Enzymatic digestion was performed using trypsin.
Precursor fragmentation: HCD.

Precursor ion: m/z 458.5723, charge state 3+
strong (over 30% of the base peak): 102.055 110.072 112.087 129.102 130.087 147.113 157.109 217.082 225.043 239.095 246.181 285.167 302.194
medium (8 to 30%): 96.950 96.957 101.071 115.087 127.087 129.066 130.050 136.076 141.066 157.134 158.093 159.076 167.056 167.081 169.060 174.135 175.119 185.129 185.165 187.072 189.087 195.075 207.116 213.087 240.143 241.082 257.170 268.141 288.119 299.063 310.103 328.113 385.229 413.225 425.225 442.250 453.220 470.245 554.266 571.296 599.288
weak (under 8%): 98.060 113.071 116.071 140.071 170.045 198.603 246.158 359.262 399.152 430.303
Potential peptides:
1) RQQGEETDAIVK	99%
PTMs: none; Precursor error: +0.3 ppm; Share of listed intensity explained: 47%; Bonds covered: 8 of 11; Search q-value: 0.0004; Precursor neutral mass: 1372.695 Da; Order taken from the database: R1-Q2, E6-D8
Fragment annotation:
* 101.071 = immonium Q
* 102.055 = immonium E
* 112.087 = immonium R-NH3
* 129.102 = y1-H2O
* 130.087 = y1-NH3
* 147.113 = y1
* 198.603 = b3-NH3^2
* 207.116 = b3^2
* 246.181 = y2
* 257.170 = a2
* 268.141 = b2-NH3
* 285.167 = b2
* 288.119 = int TDA
* 359.262 = y3
* 385.229 = a3
* 413.225 = b3
* 430.303 = y4
* 442.250 = a4
* 453.220 = b4-NH3
* 470.245 = b4
* 571.296 = a5
* 599.288 = b5